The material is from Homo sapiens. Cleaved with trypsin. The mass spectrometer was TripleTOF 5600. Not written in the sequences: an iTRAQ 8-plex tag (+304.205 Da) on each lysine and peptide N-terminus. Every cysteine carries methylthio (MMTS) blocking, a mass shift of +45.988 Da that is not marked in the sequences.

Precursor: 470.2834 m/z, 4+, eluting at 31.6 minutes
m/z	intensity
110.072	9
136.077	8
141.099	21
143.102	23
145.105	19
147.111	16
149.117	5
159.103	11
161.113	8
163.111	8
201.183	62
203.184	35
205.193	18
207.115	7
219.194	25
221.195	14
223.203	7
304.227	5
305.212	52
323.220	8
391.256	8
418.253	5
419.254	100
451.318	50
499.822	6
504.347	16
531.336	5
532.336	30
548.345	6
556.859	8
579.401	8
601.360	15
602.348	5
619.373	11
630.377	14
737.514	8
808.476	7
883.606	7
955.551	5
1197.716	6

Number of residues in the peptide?
Its length is 8 residues.

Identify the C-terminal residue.
Residue: lysine (K).

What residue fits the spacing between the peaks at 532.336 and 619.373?
Peak-to-peak difference 87.037; matches serine (S), residue mass 87.032.

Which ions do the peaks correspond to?
451.318 is y1 +K, 883.606 is y2 +K, 499.822 is y3²⁺ +D, 630.377 is y5²⁺ +FN, 419.254 is b1 +N, 532.336 is b2 +I, 619.373 is b3 +S, 601.360 is b3-H2O, 602.348 is b3-NH3, 391.256 is a1, 504.347 is a2, 305.212 is tag ion

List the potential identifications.
- NISFNDKK	0.99

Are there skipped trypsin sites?
1, located after K7.